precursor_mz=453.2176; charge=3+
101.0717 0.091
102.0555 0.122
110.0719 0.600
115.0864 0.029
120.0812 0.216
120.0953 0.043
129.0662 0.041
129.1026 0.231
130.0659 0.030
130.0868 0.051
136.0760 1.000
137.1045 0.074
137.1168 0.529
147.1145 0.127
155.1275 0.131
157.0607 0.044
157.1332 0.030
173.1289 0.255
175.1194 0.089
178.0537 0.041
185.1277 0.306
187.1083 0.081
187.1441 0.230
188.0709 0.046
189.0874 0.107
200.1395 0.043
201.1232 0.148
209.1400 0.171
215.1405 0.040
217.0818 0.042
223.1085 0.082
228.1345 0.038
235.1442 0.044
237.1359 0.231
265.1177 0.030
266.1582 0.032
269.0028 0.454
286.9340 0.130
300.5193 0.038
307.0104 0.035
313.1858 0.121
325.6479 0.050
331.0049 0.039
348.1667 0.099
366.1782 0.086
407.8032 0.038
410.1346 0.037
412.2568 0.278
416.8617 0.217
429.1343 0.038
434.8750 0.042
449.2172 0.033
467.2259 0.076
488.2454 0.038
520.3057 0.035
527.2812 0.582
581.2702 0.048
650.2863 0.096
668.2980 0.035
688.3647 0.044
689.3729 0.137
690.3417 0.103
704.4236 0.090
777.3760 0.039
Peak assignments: 185.13 y1; 313.19 y2; 412.26 y3; 527.28 y4; 690.34 y5; 777.38 y6; 237.14 b2; 366.18 b3; 467.23 b4; 581.27 b5; 668.30 b6; 348.17 b3-H2O; 449.22 b4-H2O; 650.29 b6-H2O; 325.65 b6-H2O++; 209.14 a2; 200.14 internal VQ-CO; 228.13 internal VQ; 101.07 imm Q; 102.06 imm E; 110.07 imm H; 136.08 imm Y
Suggested sequence: HVETNSYDVQR(+10.01) - 99%
PTMs: a heavy SILAC label on R11; Molecular formula: C50[13C]6H86N14[15N]4O21; Monoisotopic mass: 1356.6298 Da; Precursor mass error: +0.9 ppm; Share of listed intensity explained: 50%; Backbone bonds with an ion: 9 of 10; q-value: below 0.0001; Precursor neutral mass: 1356.631 Da; Order taken from the database: H1-V2

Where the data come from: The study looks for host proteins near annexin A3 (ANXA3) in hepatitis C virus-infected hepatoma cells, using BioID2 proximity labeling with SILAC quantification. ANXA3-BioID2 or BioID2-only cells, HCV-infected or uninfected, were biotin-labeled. Conditions of this sample: organism: Homo sapiens; hepatitis C virus; strain: Huh7.5; material: cell lysate streptavidin pull-down; extract: biotinylated proteins, streptavidin enrichment, in-gel trypsin digest. Protease for the digest: trypsin. The mass spectrometer used was Q Exactive, with HCD as the fragmentation method.